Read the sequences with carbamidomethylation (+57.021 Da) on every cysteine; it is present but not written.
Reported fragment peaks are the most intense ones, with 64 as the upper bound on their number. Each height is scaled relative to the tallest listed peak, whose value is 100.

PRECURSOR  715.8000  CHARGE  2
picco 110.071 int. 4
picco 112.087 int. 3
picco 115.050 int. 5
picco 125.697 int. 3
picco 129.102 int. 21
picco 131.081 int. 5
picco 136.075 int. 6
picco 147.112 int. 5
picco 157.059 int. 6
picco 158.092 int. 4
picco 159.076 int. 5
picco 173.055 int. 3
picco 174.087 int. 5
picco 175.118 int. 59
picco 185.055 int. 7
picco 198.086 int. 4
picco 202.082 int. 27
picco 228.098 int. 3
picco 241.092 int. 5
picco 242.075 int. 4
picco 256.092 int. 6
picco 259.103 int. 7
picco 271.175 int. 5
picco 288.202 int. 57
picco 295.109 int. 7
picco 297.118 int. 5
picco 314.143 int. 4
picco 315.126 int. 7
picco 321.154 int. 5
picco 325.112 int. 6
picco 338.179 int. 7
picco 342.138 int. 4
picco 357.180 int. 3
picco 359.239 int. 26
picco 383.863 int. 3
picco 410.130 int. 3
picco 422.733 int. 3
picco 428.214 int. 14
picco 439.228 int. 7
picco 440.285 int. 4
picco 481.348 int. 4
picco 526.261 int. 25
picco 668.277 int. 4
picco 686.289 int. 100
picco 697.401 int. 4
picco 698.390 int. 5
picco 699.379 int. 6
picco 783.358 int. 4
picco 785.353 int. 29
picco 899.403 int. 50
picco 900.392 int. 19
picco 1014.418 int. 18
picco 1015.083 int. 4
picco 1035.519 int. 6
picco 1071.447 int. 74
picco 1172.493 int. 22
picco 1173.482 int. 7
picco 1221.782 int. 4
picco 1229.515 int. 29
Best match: SNGTGDNVCSTYR
Reliability: 0.99
Could also be: none found
Formula: C55H87N19O24S; Precursor error: -2.6 ppm; Share of listed intensity explained: 66%; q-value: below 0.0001; From protein: Uncharacterized protein (MEDL_5060, A0A8S3Q620); Position in protein: 155-167; Species: Mytilus edulis; Observed mass: 1429.585 Da; Residues whose order the peaks leave open: S1-N2
Interpreted peaks:
* 112.087 = immonium R-NH3
* 131.081 = internal GT-CO
* 136.075 = immonium Y
* 158.092 = y1-NH3+
* 159.076 = internal GT
* 173.055 = internal GD
* 174.087 = a2+
* 175.118 = y1+
* 185.055 = b2-NH3+
* 202.082 = b2+
* 241.092 = b3-H2O+
* 242.075 = b3-NH3+
* 259.103 = b3+
* 321.154 = y2-NH3+
* 338.179 = y2+
* 342.138 = b4-H2O+
* 439.228 = y3+
* 526.261 = y4+
* 668.277 = y5-H2O+
* 686.289 = y5+
* 785.353 = y6+
* 899.403 = y7+
* 1014.418 = y8+
* 1071.447 = y9+
* 1172.493 = y10+
* 1229.515 = y11+

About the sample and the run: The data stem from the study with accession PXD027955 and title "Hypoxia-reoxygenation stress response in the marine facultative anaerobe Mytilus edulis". Source organism: Mytilus edulis. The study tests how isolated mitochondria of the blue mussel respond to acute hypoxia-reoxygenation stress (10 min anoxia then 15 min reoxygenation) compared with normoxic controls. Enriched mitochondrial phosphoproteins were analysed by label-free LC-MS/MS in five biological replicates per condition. Digestion protease: trypsin. MS used: Q Exactive.